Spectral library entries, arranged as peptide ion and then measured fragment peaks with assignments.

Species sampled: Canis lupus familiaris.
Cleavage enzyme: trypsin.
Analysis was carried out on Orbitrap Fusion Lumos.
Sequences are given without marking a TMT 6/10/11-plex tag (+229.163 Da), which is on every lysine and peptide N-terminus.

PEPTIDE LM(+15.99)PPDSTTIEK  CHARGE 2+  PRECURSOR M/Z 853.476
1613.107 = 8
1551.774 = 18
1550.797 = 21
1548.781 = 9
1486.846 = 13
1360.691 = 13
1299.698 = 24 "y10-CH4SO"
1290.668 = 7
1247.618 = 10
1216.666 = 60 "y9"
1198.665 = 10
1161.598 = 12
1119.612 = 35 "y8"
1022.561 = 9 "y7"
907.530 = 29 "y6"
860.492 = 9
845.958 = 9
821.478 = 100 "prec-CH4SO^2"
799.422 = 11 "b5"
793.012 = 7
780.695 = 7
747.412 = 12
735.426 = 15 "b5-CH4SO"
719.450 = 12 "y4"
666.100 = 7
650.355 = 7
608.836 = 19 "y9^2"
608.694 = 7
545.308 = 28
505.318 = 27 "y2"
490.290 = 27 "b2"
458.282 = 9
430.287 = 8
426.291 = 46 "b2-CH4SO"
416.262 = 9
398.298 = 9
376.276 = 34 "y1"
345.225 = 6
345.197 = 27
343.254 = 54 "b1"
315.259 = 33 "a1"
273.212 = 11
257.900 = 6
246.156 = 8
230.170 = 82 "cleaved tag"
230.062 = 6
186.153 = 7
175.119 = 18
173.150 = 9
171.539 = 5
169.974 = 5
168.281 = 6
164.663 = 6
148.991 = 5
144.683 = 5
134.465 = 5
112.515 = 4
106.675 = 4
104.065 = 4
101.703 = 4
Confidence: high, 99%